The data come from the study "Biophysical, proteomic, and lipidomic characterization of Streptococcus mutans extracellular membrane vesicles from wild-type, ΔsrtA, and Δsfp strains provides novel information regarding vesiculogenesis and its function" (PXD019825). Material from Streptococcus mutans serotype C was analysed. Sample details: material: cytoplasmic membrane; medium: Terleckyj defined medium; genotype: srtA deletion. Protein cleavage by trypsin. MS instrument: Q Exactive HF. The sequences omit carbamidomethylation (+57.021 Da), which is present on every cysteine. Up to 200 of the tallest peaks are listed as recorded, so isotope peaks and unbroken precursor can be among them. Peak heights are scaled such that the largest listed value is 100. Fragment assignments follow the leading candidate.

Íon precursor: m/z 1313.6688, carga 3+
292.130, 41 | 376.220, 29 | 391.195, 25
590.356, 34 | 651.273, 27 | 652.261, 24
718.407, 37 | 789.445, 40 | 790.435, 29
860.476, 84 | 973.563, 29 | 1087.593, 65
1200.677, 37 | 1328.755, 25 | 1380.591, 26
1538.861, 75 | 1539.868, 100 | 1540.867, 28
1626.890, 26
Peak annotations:
376.220  y3
590.356  y5
718.407  y6
789.445  y7
860.476  y8
973.563  y9
1087.593  y10
1200.677  y11
1328.755  y12
1538.861  y14
292.130  b2
391.195  b3
651.273  b5-NH3
1539.868  y14 isotope
1540.867  y14 2nd isotope
Peptide candidates:
  QYVNYM(ox)NGQLGIHQTYNTATSPLQLNLAAQTIQTK, fairly high, 90%
Modified residues: oxidation on M6 | Formula: C172H272N48O56S | Share of listed intensity explained: 87% | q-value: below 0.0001 | Protein: dextransucrase (gtfC, M4JBT7) | Protein positions: 308-342 | Organism: Streptococcus mutans | Neutral mass: 3937.985 Da | Order taken from the database: Q1-Y2, N4-S21, P22-L23, T31-I32, Q33-K35